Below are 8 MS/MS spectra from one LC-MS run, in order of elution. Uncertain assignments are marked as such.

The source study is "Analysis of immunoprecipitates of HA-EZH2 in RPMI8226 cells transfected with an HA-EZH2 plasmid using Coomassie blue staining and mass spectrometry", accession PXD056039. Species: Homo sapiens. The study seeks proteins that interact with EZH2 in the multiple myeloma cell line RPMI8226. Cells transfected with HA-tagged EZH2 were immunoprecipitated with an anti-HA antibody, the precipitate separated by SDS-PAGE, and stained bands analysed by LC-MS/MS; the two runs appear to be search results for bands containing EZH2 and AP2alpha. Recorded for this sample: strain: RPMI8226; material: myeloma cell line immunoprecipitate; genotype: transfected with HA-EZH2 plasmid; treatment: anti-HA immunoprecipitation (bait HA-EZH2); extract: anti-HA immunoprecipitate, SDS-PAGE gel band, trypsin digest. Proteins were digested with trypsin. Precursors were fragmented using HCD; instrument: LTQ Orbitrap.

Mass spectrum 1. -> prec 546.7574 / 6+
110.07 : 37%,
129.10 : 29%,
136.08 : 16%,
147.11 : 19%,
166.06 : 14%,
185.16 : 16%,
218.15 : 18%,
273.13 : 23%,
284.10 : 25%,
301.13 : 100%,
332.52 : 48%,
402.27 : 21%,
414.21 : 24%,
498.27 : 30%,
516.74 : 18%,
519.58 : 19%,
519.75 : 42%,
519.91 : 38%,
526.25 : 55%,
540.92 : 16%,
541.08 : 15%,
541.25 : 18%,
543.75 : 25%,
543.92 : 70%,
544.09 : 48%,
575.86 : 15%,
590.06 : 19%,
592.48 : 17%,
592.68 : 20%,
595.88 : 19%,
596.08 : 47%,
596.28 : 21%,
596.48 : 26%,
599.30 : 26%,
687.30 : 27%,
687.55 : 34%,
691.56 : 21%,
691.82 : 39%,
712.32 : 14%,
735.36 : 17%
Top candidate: YHLVDKEHDSAEGSHTSGQSN[Deamidated]GRDHQALAK [high]
Mods: deamidation on N21 | Theoretical neutral mass: 3274.4988 Da | Neutral mass: 3274.501 Da
Peak labels:
110.07 : 37% <imm. H>,
129.10 : 29% <y1-H2O+>,
136.08 : 16% <imm. Y>,
147.11 : 19% <y1+>,
166.06 : 14% <n/a>,
185.16 : 16% <n/a>,
218.15 : 18% <y2+>,
273.13 : 23% <a2+>,
284.10 : 25% <n/a>,
301.13 : 100% <b2+>,
332.52 : 48% <y9+++>,
402.27 : 21% <y4+>,
414.21 : 24% <b3+>,
498.27 : 30% <y9++>,
516.74 : 18% <n/a>,
519.58 : 19% <y29^6>,
519.75 : 42% <y29^6 iso1>,
519.91 : 38% <y29^6 iso2>,
526.25 : 55% <n/a>,
540.92 : 16% <n/a>,
541.08 : 15% <n/a>,
541.25 : 18% <n/a>,
543.75 : 25% <precursor-H2O^6>,
543.92 : 70% <precursor-NH3^6>,
544.09 : 48% <precursor-NH3^6 iso1>,
575.86 : 15% <n/a>,
590.06 : 19% <n/a>,
592.48 : 17% <n/a>,
592.68 : 20% <n/a>,
595.88 : 19% <n/a>,
596.08 : 47% <n/a>,
596.28 : 21% <n/a>,
596.48 : 26% <n/a>,
599.30 : 26% <y11++>,
687.30 : 27% <n/a>,
687.55 : 34% <n/a>,
691.56 : 21% <n/a>,
691.82 : 39% <n/a>,
712.32 : 14% <n/a>,
735.36 : 17% <y14++>

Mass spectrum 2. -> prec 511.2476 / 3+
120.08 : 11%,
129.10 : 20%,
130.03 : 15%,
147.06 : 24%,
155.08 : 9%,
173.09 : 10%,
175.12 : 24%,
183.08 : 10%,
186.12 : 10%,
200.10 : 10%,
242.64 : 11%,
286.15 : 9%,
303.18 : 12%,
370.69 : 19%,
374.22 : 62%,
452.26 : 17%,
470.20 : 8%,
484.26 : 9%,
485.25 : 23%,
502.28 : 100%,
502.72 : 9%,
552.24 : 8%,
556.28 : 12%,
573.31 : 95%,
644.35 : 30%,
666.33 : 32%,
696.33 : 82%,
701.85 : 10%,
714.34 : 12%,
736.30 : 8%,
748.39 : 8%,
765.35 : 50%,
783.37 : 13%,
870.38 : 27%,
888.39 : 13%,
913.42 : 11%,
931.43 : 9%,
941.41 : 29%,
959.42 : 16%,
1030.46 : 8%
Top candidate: EALREDC[Propionamide]AAQAQR [high]
Mods: propionamide on C7 | Theoretical neutral mass: 1530.7209 Da | Neutral mass: 1530.721 Da
Peak labels:
120.08 : 11% <n/a>,
129.10 : 20% <n/a>,
130.03 : 15% <n/a>,
147.06 : 24% <n/a>,
155.08 : 9% <n/a>,
173.09 : 10% <a2+>,
175.12 : 24% <y1+>,
183.08 : 10% <b2-H2O+>,
186.12 : 10% <n/a>,
200.10 : 10% <internal AQ>,
242.64 : 11% <n/a>,
286.15 : 9% <y2-NH3+>,
303.18 : 12% <y2+>,
370.69 : 19% <n/a>,
374.22 : 62% <y3+>,
452.26 : 17% <b4-H2O+>,
470.20 : 8% <n/a>,
484.26 : 9% <y4-H2O+>,
485.25 : 23% <y4-NH3+>,
502.28 : 100% <y4+>,
502.72 : 9% <n/a>,
552.24 : 8% <n/a>,
556.28 : 12% <y5-NH3+>,
573.31 : 95% <y5+>,
644.35 : 30% <y6+>,
666.33 : 32% <y11++>,
696.33 : 82% <b6-H2O+>,
701.85 : 10% <y12++>,
714.34 : 12% <b6+>,
736.30 : 8% <n/a>,
748.39 : 8% <n/a>,
765.35 : 50% <n/a>,
783.37 : 13% <n/a>,
870.38 : 27% <b7-H2O+>,
888.39 : 13% <b7+>,
913.42 : 11% <n/a>,
931.43 : 9% <a8+>,
941.41 : 29% <b8-H2O+>,
959.42 : 16% <b8+>,
1030.46 : 8% <b9+>

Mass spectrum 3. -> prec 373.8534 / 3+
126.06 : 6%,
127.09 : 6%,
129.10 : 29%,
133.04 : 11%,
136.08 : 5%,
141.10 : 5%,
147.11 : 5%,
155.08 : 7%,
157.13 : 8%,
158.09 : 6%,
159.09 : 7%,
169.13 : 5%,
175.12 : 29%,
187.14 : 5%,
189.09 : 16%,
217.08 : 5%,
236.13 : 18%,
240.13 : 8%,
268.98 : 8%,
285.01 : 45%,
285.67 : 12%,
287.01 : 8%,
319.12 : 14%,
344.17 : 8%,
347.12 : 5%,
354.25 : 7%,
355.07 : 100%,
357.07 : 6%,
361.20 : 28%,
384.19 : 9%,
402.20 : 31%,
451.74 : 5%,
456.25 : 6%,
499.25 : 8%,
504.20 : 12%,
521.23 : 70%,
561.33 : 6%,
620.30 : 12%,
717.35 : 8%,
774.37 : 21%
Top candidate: SEKGPVC[Carbamidomethyl]WR via the M+1 peak [very high]
Mods: carbamidomethylation on C7 | Theoretical neutral mass: 1117.5339 Da | Neutral mass: 1118.538 Da (M+1 peak)
Peak labels:
126.06 : 6% <n/a>,
127.09 : 6% <internal GP-CO>,
129.10 : 29% <n/a>,
133.04 : 11% <imm. C(cam)>,
136.08 : 5% <n/a>,
141.10 : 5% <n/a>,
147.11 : 5% <n/a>,
155.08 : 7% <internal GP>,
157.13 : 8% <n/a>,
158.09 : 6% <y1-NH3+>,
159.09 : 7% <imm. W>,
169.13 : 5% <n/a>,
175.12 : 29% <y1+>,
187.14 : 5% <n/a>,
189.09 : 16% <a2+>,
217.08 : 5% <b2+>,
236.13 : 18% <n/a>,
240.13 : 8% <n/a>,
268.98 : 8% <n/a>,
285.01 : 45% <n/a>,
285.67 : 12% <n/a>,
287.01 : 8% <n/a>,
319.12 : 14% <internal C[Carbamidomethyl]W-CO>,
344.17 : 8% <y2-NH3+>,
347.12 : 5% <internal C[Carbamidomethyl]W>,
354.25 : 7% <n/a>,
355.07 : 100% <n/a>,
357.07 : 6% <n/a>,
361.20 : 28% <y2+>,
384.19 : 9% <b4-H2O+>,
402.20 : 31% <b4+>,
451.74 : 5% <y7++>,
456.25 : 6% <n/a>,
499.25 : 8% <b5+>,
504.20 : 12% <y3-NH3+>,
521.23 : 70% <y3+>,
561.33 : 6% <n/a>,
620.30 : 12% <y4+>,
717.35 : 8% <y5+>,
774.37 : 21% <y6+>

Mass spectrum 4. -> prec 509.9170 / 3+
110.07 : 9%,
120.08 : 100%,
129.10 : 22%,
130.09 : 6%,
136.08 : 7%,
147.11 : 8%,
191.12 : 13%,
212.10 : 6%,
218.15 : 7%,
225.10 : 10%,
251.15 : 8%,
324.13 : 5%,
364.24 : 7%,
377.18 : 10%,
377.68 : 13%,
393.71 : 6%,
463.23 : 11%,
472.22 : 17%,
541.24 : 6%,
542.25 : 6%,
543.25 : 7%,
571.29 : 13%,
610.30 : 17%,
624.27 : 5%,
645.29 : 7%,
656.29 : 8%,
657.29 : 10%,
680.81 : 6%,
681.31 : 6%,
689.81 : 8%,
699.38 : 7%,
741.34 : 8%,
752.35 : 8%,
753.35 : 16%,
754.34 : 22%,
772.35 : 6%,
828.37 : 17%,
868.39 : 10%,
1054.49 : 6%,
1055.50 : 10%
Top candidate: RADEVKSMFSSNR via the M+1 peak [very high]
Mods: none | Theoretical neutral mass: 1525.7307 Da | Neutral mass: 1526.729 Da (M+1 peak)
Peak labels:
110.07 : 9% <n/a>,
120.08 : 100% <imm. F>,
129.10 : 22% <n/a>,
130.09 : 6% <n/a>,
136.08 : 7% <n/a>,
147.11 : 8% <n/a>,
191.12 : 13% <n/a>,
212.10 : 6% <n/a>,
218.15 : 7% <n/a>,
225.10 : 10% <n/a>,
251.15 : 8% <n/a>,
324.13 : 5% <n/a>,
364.24 : 7% <n/a>,
377.18 : 10% <n/a>,
377.68 : 13% <n/a>,
393.71 : 6% <b7++>,
463.23 : 11% <y4+>,
472.22 : 17% <b4+>,
541.24 : 6% <n/a>,
542.25 : 6% <n/a>,
543.25 : 7% <n/a>,
571.29 : 13% <b5+>,
610.30 : 17% <y5+>,
624.27 : 5% <n/a>,
645.29 : 7% <n/a>,
656.29 : 8% <n/a>,
657.29 : 10% <n/a>,
680.81 : 6% <n/a>,
681.31 : 6% <n/a>,
689.81 : 8% <n/a>,
699.38 : 7% <b6+>,
741.34 : 8% <y6+>,
752.35 : 8% <n/a>,
753.35 : 16% <n/a>,
754.34 : 22% <n/a>,
772.35 : 6% <n/a>,
828.37 : 17% <y7+>,
868.39 : 10% <n/a>,
1054.49 : 6% <n/a>,
1055.50 : 10% <n/a>

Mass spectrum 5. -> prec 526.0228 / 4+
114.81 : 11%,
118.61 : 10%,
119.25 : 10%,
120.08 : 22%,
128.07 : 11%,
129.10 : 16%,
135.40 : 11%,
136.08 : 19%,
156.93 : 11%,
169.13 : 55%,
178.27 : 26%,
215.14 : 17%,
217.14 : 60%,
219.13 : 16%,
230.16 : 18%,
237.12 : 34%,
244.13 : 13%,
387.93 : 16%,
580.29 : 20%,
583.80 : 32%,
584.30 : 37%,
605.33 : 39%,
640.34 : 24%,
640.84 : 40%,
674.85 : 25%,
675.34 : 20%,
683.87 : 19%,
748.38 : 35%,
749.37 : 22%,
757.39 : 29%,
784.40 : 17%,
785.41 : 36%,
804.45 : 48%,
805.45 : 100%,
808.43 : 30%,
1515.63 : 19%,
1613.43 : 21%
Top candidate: RQLQEERPELSESELTR via the M+1 peak [high]
Mods: none | Theoretical neutral mass: 2099.0607 Da | Neutral mass: 2100.062 Da (M+1 peak)
Peak labels:
114.81 : 11% <n/a>,
118.61 : 10% <n/a>,
119.25 : 10% <n/a>,
120.08 : 22% <n/a>,
128.07 : 11% <n/a>,
129.10 : 16% <n/a>,
135.40 : 11% <n/a>,
136.08 : 19% <n/a>,
156.93 : 11% <n/a>,
169.13 : 55% <n/a>,
178.27 : 26% <n/a>,
215.14 : 17% <n/a>,
217.14 : 60% <n/a>,
219.13 : 16% <n/a>,
230.16 : 18% <n/a>,
237.12 : 34% <n/a>,
244.13 : 13% <n/a>,
387.93 : 16% <n/a>,
580.29 : 20% <n/a>,
583.80 : 32% <b9++>,
584.30 : 37% <b9++ iso1>,
605.33 : 39% <y5+>,
640.34 : 24% <b10++>,
640.84 : 40% <b10++ iso1>,
674.85 : 25% <b11-H2O++>,
675.34 : 20% <b11-NH3++>,
683.87 : 19% <b11++>,
748.38 : 35% <b12++>,
749.37 : 22% <n/a>,
757.39 : 29% <n/a>,
784.40 : 17% <b6+>,
785.41 : 36% <b6+ iso1>,
804.45 : 48% <n/a>,
805.45 : 100% <n/a>,
808.43 : 30% <n/a>,
1515.63 : 19% <n/a>,
1613.43 : 21% <n/a>

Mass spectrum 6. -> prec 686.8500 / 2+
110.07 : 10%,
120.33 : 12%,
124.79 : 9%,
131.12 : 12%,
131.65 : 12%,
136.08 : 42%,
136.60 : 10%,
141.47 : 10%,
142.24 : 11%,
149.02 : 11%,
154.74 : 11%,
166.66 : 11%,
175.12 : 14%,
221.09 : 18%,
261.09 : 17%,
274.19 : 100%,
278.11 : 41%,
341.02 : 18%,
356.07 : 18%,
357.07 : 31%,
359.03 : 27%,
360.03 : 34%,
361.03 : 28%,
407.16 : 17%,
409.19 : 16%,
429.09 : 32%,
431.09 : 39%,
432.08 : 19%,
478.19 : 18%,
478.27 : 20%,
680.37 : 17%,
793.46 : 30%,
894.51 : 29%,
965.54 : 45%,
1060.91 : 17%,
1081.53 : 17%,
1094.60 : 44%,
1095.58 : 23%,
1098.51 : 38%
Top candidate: YNEATLYKDVR via the M+1 peak [very high]
Mods: none | Theoretical neutral mass: 1370.6830 Da | Neutral mass: 1371.685 Da (M+1 peak)
Peak labels:
110.07 : 10% <n/a>,
120.33 : 12% <n/a>,
124.79 : 9% <n/a>,
131.12 : 12% <n/a>,
131.65 : 12% <n/a>,
136.08 : 42% <imm. Y>,
136.60 : 10% <n/a>,
141.47 : 10% <n/a>,
142.24 : 11% <n/a>,
149.02 : 11% <n/a>,
154.74 : 11% <n/a>,
166.66 : 11% <n/a>,
175.12 : 14% <y1+>,
221.09 : 18% <n/a>,
261.09 : 17% <b2-NH3+>,
274.19 : 100% <y2+>,
278.11 : 41% <b2+>,
341.02 : 18% <n/a>,
356.07 : 18% <n/a>,
357.07 : 31% <n/a>,
359.03 : 27% <n/a>,
360.03 : 34% <n/a>,
361.03 : 28% <n/a>,
407.16 : 17% <b3+>,
409.19 : 16% <n/a>,
429.09 : 32% <n/a>,
431.09 : 39% <n/a>,
432.08 : 19% <n/a>,
478.19 : 18% <b4+>,
478.27 : 20% <n/a>,
680.37 : 17% <y5+>,
793.46 : 30% <y6+>,
894.51 : 29% <y7+>,
965.54 : 45% <y8+>,
1060.91 : 17% <n/a>,
1081.53 : 17% <n/a>,
1094.60 : 44% <y9+>,
1095.58 : 23% <n/a>,
1098.51 : 38% <b9+>

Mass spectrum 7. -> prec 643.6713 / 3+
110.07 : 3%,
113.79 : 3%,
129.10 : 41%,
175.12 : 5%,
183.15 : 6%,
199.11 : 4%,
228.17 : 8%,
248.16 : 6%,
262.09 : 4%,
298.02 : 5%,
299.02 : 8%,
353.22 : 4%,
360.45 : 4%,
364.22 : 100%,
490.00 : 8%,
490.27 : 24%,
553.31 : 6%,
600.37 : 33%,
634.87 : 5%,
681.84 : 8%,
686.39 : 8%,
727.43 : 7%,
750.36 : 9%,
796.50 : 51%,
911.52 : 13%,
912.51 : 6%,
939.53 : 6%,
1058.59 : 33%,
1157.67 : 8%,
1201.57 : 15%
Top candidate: LTTLHVYEEDPREAVR via the M+1 peak [moderate]
Neutral mass: 1927.992 Da (M+1 peak)
Peak labels:
110.07 : 3% <imm. H>,
113.79 : 3% <n/a>,
129.10 : 41% <n/a>,
175.12 : 5% <y1+>,
183.15 : 6% <n/a>,
199.11 : 4% <n/a>,
228.17 : 8% <n/a>,
248.16 : 6% <n/a>,
262.09 : 4% <n/a>,
298.02 : 5% <n/a>,
299.02 : 8% <n/a>,
353.22 : 4% <n/a>,
360.45 : 4% <n/a>,
364.22 : 100% <y6++>,
490.00 : 8% <n/a>,
490.27 : 24% <n/a>,
553.31 : 6% <n/a>,
600.37 : 33% <n/a>,
634.87 : 5% <n/a>,
681.84 : 8% <y11++>,
686.39 : 8% <n/a>,
727.43 : 7% <y6+>,
750.36 : 9% <y12++>,
796.50 : 51% <n/a>,
911.52 : 13% <n/a>,
912.51 : 6% <n/a>,
939.53 : 6% <n/a>,
1058.59 : 33% <n/a>,
1157.67 : 8% <n/a>,
1201.57 : 15% <b10+>

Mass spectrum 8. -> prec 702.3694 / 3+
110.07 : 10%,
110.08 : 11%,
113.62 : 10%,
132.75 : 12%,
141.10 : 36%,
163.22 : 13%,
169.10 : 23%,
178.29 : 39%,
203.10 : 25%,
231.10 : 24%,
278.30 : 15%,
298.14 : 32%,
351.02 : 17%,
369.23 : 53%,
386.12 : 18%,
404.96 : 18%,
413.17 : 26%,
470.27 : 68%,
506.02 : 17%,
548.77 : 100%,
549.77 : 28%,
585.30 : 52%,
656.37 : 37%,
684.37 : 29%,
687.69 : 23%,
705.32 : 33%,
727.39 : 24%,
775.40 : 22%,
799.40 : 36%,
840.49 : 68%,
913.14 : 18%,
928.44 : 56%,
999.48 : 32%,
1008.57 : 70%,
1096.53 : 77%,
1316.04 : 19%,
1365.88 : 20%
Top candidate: FVIFPIQYPDIWKM[Oxidation]YK via the M+1 peak [moderate]
Neutral mass: 2104.086 Da (M+1 peak)
Peak labels:
110.07 : 10% <n/a>,
110.08 : 11% <n/a>,
113.62 : 10% <n/a>,
132.75 : 12% <n/a>,
141.10 : 36% <n/a>,
163.22 : 13% <n/a>,
169.10 : 23% <n/a>,
178.29 : 39% <n/a>,
203.10 : 25% <n/a>,
231.10 : 24% <n/a>,
278.30 : 15% <n/a>,
298.14 : 32% <n/a>,
351.02 : 17% <n/a>,
369.23 : 53% <n/a>,
386.12 : 18% <n/a>,
404.96 : 18% <n/a>,
413.17 : 26% <n/a>,
470.27 : 68% <n/a>,
506.02 : 17% <n/a>,
548.77 : 100% <y8++>,
549.77 : 28% <n/a>,
585.30 : 52% <y4+>,
656.37 : 37% <n/a>,
684.37 : 29% <n/a>,
687.69 : 23% <n/a>,
705.32 : 33% <n/a>,
727.39 : 24% <n/a>,
775.40 : 22% <n/a>,
799.40 : 36% <y12++>,
840.49 : 68% <n/a>,
913.14 : 18% <n/a>,
928.44 : 56% <n/a>,
999.48 : 32% <y7+>,
1008.57 : 70% <n/a>,
1096.53 : 77% <y8+>,
1316.04 : 19% <n/a>,
1365.88 : 20% <n/a>